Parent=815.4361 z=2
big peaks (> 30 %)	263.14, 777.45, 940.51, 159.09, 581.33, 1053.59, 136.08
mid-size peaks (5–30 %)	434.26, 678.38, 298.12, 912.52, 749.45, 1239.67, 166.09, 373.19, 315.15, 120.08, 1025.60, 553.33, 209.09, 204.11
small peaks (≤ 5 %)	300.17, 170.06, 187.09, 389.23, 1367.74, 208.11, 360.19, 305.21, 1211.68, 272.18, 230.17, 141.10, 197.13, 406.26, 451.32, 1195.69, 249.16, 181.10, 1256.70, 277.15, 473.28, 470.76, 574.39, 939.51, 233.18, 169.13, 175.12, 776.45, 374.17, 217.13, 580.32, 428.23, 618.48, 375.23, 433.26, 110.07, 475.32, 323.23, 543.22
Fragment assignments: y1 at 166.09 | y2 at 263.14 | b1 at 434.26 | b2 at 581.33 | b3 at 678.38 | b4 at 777.45 | b5 at 940.51 | b6 at 1053.59 | b7 at 1239.67 | b8 at 1367.74 | y3-H2O at 373.19 | y3-NH3 at 374.17 | a1 at 406.26 | a2 at 553.33 | a4 at 749.45 | a5 at 912.52 | a6 at 1025.60 | a7 at 1211.68 | int(PV-CO) at 169.13 | int(PV) at 197.13 | int(YL-CO) at 249.16 | int(LW-CO) at 272.18 | int(YL) at 277.15 | int(LW) at 300.17 | int(WQ) at 315.15 | int(PVY) at 360.19 | int(LWQ) at 428.23 | int(PVYL) at 473.28 | imm(F) at 120.08 | imm(Y) at 136.08 | imm(W) at 159.09 | intact tag at 305.21
Proposed sequence: (tmtpro)-EFPVYLWQPF
ID confidence: confident
Could also be: none found
Modifications: a TMTpro tag on the N-terminus
Molecular formula: C77[13C]7H113N13[15N]2O18
Mass error: +0.8 ppm
Bonds covered: 9 of 9
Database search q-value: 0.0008
Protein match: Protein Niban (FAM129A, A0A9F2R2V3)
Observed mass: 1628.858 Da
Termini: one end was not made by the enzyme

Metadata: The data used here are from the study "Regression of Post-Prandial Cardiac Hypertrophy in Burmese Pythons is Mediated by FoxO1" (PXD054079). Organism(s): Python bivittatus. Protein cleavage by trypsin. Spectra were acquired on Q Exactive HF-X. Multiply charged fragments may be listed at their singly charged m/z, since the data were charge-deconvoluted.